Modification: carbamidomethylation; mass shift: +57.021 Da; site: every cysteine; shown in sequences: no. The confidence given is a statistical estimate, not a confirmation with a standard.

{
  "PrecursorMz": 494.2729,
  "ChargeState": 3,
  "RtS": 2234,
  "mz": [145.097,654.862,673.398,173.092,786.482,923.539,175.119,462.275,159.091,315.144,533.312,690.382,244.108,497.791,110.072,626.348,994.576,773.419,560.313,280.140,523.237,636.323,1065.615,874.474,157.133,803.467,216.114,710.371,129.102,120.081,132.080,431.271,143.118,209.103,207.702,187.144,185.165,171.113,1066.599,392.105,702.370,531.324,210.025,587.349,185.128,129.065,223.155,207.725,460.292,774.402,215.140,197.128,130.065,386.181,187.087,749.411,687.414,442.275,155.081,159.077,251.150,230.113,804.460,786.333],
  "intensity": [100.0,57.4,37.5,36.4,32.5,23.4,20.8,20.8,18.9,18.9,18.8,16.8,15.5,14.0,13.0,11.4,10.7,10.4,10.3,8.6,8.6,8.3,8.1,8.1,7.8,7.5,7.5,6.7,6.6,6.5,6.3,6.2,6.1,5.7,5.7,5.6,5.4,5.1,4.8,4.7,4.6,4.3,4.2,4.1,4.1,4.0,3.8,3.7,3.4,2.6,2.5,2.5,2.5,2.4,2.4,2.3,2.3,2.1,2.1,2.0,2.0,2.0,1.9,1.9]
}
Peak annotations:
- y1 +R, 175.119
- y3 +QK, 431.271
- y4 +E, 560.313
- y5 +L, 673.398
- y6 +I, 786.482
- y7 +H, 923.539
- y7^2, 462.275
- y8 +A, 994.576
- y8^2, 497.791
- y9 +A, 1065.615
- y9^2, 533.312
- y10^2 +W, 626.348
- y11^2 +G, 654.862
- y12^2 +A, 690.382
- b2 +TA, 173.092
- b3 +G, 230.113
- b2-18, 155.081
- a2, 145.097
- int(AG), 129.065
- int(AH), 209.103
- int(GW-28), 216.114
- int(HI-28), 223.155
- int(GW), 244.108
- int(HI), 251.150
- int(AAH), 280.140
- int(AGW), 315.144
- int(AGWA), 386.181
- immonium H, 110.072
- immonium W, 159.091
Best match: TAGWAAHILEQKR
Conf.: 0.99
PTMs: none; Chemical formula: C66H105N21O18; Monoisotopic mass: 1479.7946 Da; Matched intensity: 76%; Organism: Amycolatopsis mediterranei; Neutral mass: 1479.797 Da; Order not fixed by the main ion series: Q11-K12

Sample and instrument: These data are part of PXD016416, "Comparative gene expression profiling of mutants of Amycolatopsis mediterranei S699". The material is from Amycolatopsis mediterranei S699. Experimental condition: material: cells. Cleaved with trypsin. Which instrument? Q Exactive.